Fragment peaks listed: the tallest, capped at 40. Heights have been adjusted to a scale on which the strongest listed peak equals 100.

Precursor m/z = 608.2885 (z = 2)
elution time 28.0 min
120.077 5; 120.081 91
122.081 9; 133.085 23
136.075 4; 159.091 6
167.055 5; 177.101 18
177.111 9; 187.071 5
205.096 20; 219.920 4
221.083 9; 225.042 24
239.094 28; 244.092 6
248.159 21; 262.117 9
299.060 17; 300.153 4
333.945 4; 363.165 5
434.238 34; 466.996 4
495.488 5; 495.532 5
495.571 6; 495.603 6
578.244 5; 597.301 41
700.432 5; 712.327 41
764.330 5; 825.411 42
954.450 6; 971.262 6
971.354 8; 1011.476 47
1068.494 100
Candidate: FGGELDYWTK
Posterior probability: 99%
Alternatives: none in contention
Molecular formula: C58H78N12O17 | Mass error: +1.4 ppm | Protein: Elongation factor 2 (SS50377_15477, V6LIQ4) | Protein's organism: Spironucleus salmonicida | Neutral mass: 1214.562 Da | Order not shown by the fragments: T9-K10
Peak assignments: 120.081: Imm-F, 136.075: Imm-Y, 159.091: Imm-W, 177.101: a2, 187.071: int GE, 205.096: b2, 244.092: int GGE, 248.159: y2, 262.117: b3, 300.153: int GEL, 434.238: y3, 597.301: y4, 712.327: y5, 825.411: y6, 954.450: y7, 1011.476: y8, 1068.494: y9

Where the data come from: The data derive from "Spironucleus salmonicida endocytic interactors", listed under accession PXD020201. Origin (species): Spironucleus salmonicida. Experimental condition: extract: native anti-HA co-immunoprecipitation eluate. Enzyme: trypsin. MS used: Orbitrap Fusion Lumos.